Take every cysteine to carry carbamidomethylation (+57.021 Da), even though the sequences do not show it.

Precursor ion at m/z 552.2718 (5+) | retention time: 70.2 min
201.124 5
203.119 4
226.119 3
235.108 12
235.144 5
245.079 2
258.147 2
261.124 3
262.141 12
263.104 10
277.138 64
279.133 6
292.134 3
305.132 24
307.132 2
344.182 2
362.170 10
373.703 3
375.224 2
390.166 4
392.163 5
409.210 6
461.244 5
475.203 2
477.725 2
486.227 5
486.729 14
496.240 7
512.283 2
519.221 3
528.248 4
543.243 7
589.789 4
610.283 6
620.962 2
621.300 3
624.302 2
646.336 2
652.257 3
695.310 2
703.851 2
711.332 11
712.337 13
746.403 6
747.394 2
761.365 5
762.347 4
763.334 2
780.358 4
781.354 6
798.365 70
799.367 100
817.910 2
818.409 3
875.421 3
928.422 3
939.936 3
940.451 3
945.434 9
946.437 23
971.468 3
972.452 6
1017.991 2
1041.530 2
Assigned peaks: 375.224 -> y3, 512.283 -> y4, 746.403 -> y6, 373.703 -> y6^2, 1041.530 -> y9, 589.789 -> y10^2, 646.336 -> y11^2, 703.851 -> y12^2, 761.365 -> y13^2, 817.910 -> y14^2, 875.421 -> y15^2, 939.936 -> y16^2, 1017.991 -> y18^2, 263.104 -> b2, 362.170 -> b3, 461.244 -> b4, 624.302 -> b5, 258.147 -> y2-H2O, 235.108 -> a2, 818.409 -> y14^2+i
Best match: DFVVYVGVEDLDDLHASHPHHVEK
Est. probability: 90%
Mods: none; Molecular formula: C124H181N33O39; Monoisotopic mass: 2756.3194 Da; Backbone bonds with an ion: 16 of 23

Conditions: Recorded for this sample: organism: Leucoraja erinacea (little skate); material: ampullae of Lorenzini hydrogel; extract: tryptic digest, MCX solid phase extraction. Proteins were cut into peptides with trypsin. The spectra were recorded with HCD fragmentation.